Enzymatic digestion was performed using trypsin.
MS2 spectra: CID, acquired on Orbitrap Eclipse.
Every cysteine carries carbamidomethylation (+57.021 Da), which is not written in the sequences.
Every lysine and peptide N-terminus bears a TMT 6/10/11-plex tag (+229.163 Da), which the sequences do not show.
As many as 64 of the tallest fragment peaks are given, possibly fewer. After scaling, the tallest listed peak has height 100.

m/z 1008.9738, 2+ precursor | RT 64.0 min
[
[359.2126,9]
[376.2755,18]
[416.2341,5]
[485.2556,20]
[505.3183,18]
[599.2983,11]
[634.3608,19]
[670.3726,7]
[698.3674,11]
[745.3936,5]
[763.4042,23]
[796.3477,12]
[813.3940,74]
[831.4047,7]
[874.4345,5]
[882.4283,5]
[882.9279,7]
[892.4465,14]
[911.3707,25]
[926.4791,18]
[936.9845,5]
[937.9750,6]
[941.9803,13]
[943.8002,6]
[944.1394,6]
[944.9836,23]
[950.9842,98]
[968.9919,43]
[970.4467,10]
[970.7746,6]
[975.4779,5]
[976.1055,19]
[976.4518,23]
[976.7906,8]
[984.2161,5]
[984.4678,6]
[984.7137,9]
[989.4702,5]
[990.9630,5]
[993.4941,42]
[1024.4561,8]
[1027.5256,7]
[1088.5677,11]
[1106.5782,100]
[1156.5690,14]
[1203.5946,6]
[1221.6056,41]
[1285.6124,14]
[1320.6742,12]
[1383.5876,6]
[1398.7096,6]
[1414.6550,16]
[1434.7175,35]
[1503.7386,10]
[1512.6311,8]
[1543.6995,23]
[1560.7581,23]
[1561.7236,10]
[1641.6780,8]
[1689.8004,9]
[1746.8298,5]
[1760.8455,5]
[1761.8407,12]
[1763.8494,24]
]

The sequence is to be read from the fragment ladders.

The precursor ion (m/z 1008.9738, charge 2+) has a neutral mass of 2015.933 Da.

y ions: C-terminus first, starting mass water plus a proton (19.018):
y1 376.2755: +357.2577 = K(+229.16)
y2 505.3183: +129.0428 = E
y3 634.3608: +129.0425 = E
y4 763.4042: +129.0434 = E
y5 892.4465: +129.0423 = E
y6 993.4941: +101.0476 = T
y7 1106.5782: +113.0841 = L/I
y8 1221.6056: +115.0274 = D
y9 1320.6742: +99.0686 = V
y10 1434.7175: +114.0433 = N
Interval from the last y ion to the full peptide (MH+): 582.22 = a gap, not read here

Starting from a proton (1.007), the b series reads from the N-terminus:
b1 359.2126: +358.2053 = E with the terminal +229.16
b2 416.2341: +57.0215 = G
b ion 796.3477: +380.1136 = a gap, not read here
b ion 911.3707: +115.0230 = D
b ion 1024.4561: +113.0854 = L/I
b ion 1383.5876: +359.1315 = a gap, not read here
b ion 1512.6311: +129.0435 = E
b ion 1641.6780: +129.0469 = E
Whole peptide (MH+, less water) minus the last b ion: 357.25 = K(+229.16)

Between the cleavages of b 416.2341 and y 1434.7175, by the precursor mass: 167.00 = S(+79.97)

The matched peptide is EGS(+79.97)NVDITEEEEK, calculated mass 2015.934 Da. Telling L from I takes more than these masses.

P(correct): 99%
Interpreted peaks:
b1: 359.2126
y1: 376.2755
b2: 416.2341
b3-H3PO4: 485.2556
y2: 505.3183
b4-H3PO4: 599.2983
y3: 634.3608
b5-H3PO4: 698.3674
y4-H2O: 745.3936
y4: 763.4042
b5: 796.3477
b6-H3PO4: 813.3940
y5-H2O: 874.4345
y5: 892.4465
b6: 911.3707
b7-H3PO4: 926.4791
y6-H2O: 975.4779
y6: 993.4941
b7: 1024.4561
b8-H3PO4: 1027.5256
y7-H2O: 1088.5677
y7: 1106.5782
b9-H3PO4: 1156.5690
y8-H2O: 1203.5946
y8: 1221.6056
b10-H3PO4: 1285.6124
y9: 1320.6742
b10: 1383.5876
b11-H3PO4: 1414.6550
y10: 1434.7175
y11-H3PO4: 1503.7386
b11: 1512.6311
b12-H3PO4: 1543.6995
y12-H3PO4: 1560.7581
b12: 1641.6780